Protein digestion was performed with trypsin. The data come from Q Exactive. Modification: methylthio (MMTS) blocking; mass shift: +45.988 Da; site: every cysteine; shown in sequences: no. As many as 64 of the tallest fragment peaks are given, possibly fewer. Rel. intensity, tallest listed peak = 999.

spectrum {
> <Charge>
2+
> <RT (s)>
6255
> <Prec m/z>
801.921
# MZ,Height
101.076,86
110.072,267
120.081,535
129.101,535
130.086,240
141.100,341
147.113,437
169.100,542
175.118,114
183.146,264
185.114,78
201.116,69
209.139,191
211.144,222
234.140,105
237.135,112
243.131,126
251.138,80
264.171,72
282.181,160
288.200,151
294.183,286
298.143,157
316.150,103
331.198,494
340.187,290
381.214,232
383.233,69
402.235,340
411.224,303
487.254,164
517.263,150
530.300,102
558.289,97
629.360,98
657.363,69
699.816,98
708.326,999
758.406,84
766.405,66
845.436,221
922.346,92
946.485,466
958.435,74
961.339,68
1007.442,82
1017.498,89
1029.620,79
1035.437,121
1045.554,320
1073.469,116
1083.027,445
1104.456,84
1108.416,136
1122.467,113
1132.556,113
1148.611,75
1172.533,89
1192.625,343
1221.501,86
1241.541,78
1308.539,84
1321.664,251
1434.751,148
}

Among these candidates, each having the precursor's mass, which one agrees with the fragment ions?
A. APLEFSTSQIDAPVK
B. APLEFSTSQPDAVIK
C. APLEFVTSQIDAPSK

Option C. The number of matched b and y ions is 10 for A, 10 for B and 17 for C.

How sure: very high, 99%
Fragment annotation: b2 = 169.10 | y1-H2O = 129.10 | imm F = 120.08 | y3 = 331.20 | y9 = 946.49 | y1 = 147.11 | y11 = 1192.63 | a2 = 141.10 | y4 = 402.24 | y10 = 1045.55 | b4 = 411.22 | internal PLE = 340.19 | y12 = 1321.66 | y1-NH3 = 130.09 | internal PL = 211.14 | b8 = 845.44 | internal PLEF = 487.25 | b3 = 282.18 | y5 = 517.26 | y13 = 1434.75 | a5 = 530.30 | b5 = 558.29 | b7 = 758.41 | b3-H2O = 264.17 | b6 = 657.36 | y14^2+ = 766.41